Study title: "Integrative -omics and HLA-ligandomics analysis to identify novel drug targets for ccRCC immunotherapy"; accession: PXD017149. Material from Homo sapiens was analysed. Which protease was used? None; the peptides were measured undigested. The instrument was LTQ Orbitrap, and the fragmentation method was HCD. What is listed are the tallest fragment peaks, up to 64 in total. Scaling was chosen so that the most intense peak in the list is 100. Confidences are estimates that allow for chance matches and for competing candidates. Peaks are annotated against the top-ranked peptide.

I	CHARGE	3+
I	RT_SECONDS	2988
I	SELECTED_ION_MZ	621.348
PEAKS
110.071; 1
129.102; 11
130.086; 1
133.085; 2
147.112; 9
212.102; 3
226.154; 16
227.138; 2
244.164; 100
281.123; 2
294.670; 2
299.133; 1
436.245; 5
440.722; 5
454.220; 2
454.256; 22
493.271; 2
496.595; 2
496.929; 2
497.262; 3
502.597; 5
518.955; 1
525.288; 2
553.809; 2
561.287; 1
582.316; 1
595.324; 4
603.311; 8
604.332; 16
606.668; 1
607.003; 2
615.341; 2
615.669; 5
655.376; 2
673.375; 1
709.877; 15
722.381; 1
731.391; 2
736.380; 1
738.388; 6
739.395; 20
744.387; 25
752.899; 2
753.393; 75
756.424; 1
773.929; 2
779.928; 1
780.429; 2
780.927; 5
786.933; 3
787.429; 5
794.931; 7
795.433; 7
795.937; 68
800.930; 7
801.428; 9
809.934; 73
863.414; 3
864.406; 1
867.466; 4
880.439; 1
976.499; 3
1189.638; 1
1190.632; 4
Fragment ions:
129.10  y1-H2O
130.09  y1-NH3
147.11  y1
212.10  internal PN
226.15  y2-H2O
227.14  y2-NH3
244.16  y2
281.12  internal PNS-H2O
294.67  b4++
299.13  internal PNS
440.72  b6++
497.26  b7++
553.81  b8++
595.32  b9-H2O++
604.33  b9++
615.34  precursor-H2O+++
615.67  precursor-NH3+++
655.38  y6
709.88  b11++
739.40  y7-NH3
744.39  b12-H2O++
753.39  b12++
756.42  y7
779.93  y13++
780.43  y13++ iso1
800.93  b13-H2O++
801.43  b13-NH3++
809.93  b13++
863.41  b6-NH3
864.41  b6-NH3 iso1
880.44  b6
976.50  b7-NH3
1189.64  b9-H2O
1190.63  b9-NH3
Hits: {"FRQRYEILTPNSIPK": 0.99}
Elemental formula: C85H136N24O23
Calculated mass: 1861.0210 Da
Explained intensity: 71%
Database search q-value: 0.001
From protein: Myosin-9 (MYH9, P35579)
Protein positions: 717-731
Species: Homo sapiens
Precursor neutral mass: 1861.022 Da